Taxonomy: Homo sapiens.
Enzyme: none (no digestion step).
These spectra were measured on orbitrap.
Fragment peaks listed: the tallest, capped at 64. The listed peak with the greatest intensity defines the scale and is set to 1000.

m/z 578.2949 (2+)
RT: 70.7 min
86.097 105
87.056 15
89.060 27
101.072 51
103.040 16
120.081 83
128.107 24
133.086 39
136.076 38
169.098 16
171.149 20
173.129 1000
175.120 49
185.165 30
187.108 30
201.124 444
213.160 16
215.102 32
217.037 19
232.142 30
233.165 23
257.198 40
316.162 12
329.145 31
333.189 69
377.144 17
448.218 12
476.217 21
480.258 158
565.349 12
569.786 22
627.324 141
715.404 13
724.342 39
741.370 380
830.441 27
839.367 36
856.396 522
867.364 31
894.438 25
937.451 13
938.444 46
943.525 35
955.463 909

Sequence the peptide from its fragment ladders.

A neutral mass of 1154.575 Da follows from the precursor at m/z 578.2949 with charge 2+.

For the y series, read from the C-terminus and start from water plus a proton (19.018):
y1 175.120: +156.102 = R
y2 232.142: +57.022 = G
y3 333.189: +101.047 = T
y4 480.258: +147.069 = F
y5 627.324: +147.066 = F
y6 741.370: +114.046 = N
y7 856.396: +115.026 = D
y8 955.463: +99.067 = V
Final y -> MH+: 200.12 = a gap, perhaps L/I + S, or T + V

What the steps support is [gap 200.12]VDNFFTGR; they leave the rest open.

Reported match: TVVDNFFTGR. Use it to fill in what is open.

TV weighs 200.116, for the gap of 200.12.
The peptide's calculated mass is 1154.572 Da.

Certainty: 0.99
Peak annotations: {"87.056": "N immonium", "120.081": "F immonium", "173.129": "a2", "175.120": "y1", "187.108": "int VD-CO", "201.124": "b2", "215.102": "int VD", "232.142": "y2", "316.162": "y3-NH3", "329.145": "int VDN", "333.189": "y3", "377.144": "int DNF", "476.217": "int VDNF", "480.258": "y4", "569.786": "parent-NH3^2", "627.324": "y5", "724.342": "y6-NH3", "741.370": "y6", "839.367": "y7-NH3", "856.396": "y7", "937.451": "y8-H2O", "938.444": "y8-NH3", "955.463": "y8"}